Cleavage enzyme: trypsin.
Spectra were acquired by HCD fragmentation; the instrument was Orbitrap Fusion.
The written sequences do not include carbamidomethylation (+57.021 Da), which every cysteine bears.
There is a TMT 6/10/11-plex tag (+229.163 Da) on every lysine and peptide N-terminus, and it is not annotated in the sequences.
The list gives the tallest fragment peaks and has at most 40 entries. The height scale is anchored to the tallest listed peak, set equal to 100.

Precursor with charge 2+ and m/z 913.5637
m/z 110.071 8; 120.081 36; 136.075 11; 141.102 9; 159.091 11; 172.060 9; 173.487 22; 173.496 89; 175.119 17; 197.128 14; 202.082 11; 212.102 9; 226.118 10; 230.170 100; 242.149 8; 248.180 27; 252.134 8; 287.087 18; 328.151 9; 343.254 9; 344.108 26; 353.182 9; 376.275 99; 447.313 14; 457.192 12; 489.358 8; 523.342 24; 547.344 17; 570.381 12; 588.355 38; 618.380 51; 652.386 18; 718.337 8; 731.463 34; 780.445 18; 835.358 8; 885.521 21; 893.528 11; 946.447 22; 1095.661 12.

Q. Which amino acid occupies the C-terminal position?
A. It is lysine (K).

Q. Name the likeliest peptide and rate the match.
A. FGLAIPIPSLPDK, probability 99%

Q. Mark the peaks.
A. 120.081 immonium F; 230.170 tag ion; 242.149 int GLA; 376.275 y1; 547.344 b3; 588.355 y3; 618.380 b4; 731.463 b5; 885.521 y6; 1095.661 y8